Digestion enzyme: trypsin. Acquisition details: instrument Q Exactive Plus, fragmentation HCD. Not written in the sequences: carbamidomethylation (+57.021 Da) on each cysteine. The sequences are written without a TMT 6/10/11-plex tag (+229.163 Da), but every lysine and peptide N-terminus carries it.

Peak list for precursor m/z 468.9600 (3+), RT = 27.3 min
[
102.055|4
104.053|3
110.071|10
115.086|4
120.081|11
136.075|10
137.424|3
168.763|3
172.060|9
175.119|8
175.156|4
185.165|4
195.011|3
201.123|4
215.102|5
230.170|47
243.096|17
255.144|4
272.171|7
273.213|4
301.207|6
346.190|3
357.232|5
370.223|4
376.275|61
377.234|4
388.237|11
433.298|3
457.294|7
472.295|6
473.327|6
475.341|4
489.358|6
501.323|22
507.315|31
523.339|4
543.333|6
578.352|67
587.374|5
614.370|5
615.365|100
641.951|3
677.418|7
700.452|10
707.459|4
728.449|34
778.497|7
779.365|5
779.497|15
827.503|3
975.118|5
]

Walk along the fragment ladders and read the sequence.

The precursor, m/z 468.9600 with charge state 3+, has neutral mass 1403.858 Da.

The y ladder begins at 19.018 (water plus a proton) and is read from the C-terminus:
y1 376.275: +357.257 = K(+229.16)
y2 507.315: +131.040 = M
y3 578.352: +71.037 = A
y4 677.418: +99.066 = V
Delta mass, final y ion to intact peptide (MH+): 727.45 = a gap (residues unknown)

b ions: N-terminus first, starting mass one proton (1.007):
b1 301.207: +300.200 = A with the terminal +229.16
b2 388.237: +87.030 = S
b3 501.323: +113.086 = L/I
b4 615.365: +114.042 = N
b5 728.449: +113.084 = L/I

The match is ASLNLVAMK (calculated mass 1403.858 Da). The mass differences alone cannot distinguish L from I.

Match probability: 0.99
What each peak is: y1 +K = 376.28, y2 +M = 507.32, y3 +A = 578.35, y4 +V = 677.42, b1 +A = 301.21, b2 +S = 388.24, b3 +L = 501.32, b4 +N = 615.37, b5 +L = 728.45, a1 = 273.21, a3 = 473.33, a4 = 587.37, a5 = 700.45, int(SL) = 201.12, imm. M = 104.05, whole tag = 230.17